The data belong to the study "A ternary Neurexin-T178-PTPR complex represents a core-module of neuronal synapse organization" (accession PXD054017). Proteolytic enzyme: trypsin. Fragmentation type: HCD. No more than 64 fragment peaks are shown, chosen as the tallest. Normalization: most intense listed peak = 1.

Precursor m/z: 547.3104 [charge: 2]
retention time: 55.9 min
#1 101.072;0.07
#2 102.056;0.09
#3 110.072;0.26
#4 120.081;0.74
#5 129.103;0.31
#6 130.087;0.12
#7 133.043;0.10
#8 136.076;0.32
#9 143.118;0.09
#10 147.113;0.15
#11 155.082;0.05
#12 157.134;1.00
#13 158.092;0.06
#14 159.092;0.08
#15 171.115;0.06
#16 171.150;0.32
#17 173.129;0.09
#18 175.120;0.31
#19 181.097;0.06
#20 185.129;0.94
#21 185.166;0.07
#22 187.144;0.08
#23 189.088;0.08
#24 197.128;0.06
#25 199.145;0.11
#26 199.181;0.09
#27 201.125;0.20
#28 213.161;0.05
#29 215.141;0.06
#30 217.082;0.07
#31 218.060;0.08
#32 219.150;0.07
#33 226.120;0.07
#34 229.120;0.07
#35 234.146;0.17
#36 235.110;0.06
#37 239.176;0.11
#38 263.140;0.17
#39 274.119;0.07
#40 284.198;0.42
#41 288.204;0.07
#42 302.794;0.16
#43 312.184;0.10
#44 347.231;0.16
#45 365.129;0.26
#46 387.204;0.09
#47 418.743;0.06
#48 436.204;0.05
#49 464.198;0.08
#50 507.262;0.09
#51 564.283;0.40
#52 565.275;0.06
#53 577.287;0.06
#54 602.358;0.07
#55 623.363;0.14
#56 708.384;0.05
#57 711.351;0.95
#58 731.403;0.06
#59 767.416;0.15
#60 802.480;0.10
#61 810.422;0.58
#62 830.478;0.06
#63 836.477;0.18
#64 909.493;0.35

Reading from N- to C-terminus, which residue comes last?
Residue: lysine (K).

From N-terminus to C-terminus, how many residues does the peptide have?
The peptide is 10 residues long.

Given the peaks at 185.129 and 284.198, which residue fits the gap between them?
Gap of 99.069 observed, consistent with residue mass 99.068 for valine (V).

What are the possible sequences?
ALVVFGC[Carbamidomethyl]ISK
How sure: very strong

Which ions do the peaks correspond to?
120.08: imm. F, 129.10: y1-H2O+, 130.09: y1-NH3+, 133.04: imm. C(cam), 147.11: y1+, 157.13: a2+, 171.15: internal VV-CO, 173.13: internal IS-CO, 185.13: b2+, 185.17: internal LV-CO, 199.15: internal VV, 201.13: internal IS, 213.16: internal LV, 218.06: internal GC[Carbamidomethyl], 234.15: y2+, 284.20: b3+, 347.23: y3+, 365.13: internal FGC[Carbamidomethyl], 464.20: internal VFGC[Carbamidomethyl], 507.26: y4+, 564.28: y5+, 711.35: y6+, 810.42: y7+, 909.49: y8+

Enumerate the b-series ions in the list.
b2 and b3.

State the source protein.
Neurofibromin (Nf1, Q04690, Mus musculus), residues 2250 to 2259; number of other genes with the same peptide: 1.

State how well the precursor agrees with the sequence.
The calculated m/z is 547.3074, so the error is +5.6 ppm.

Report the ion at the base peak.
Assignment for m/z 157.134: a2+, i.e. the first 2 residues (AL), charge 1+, minus CO.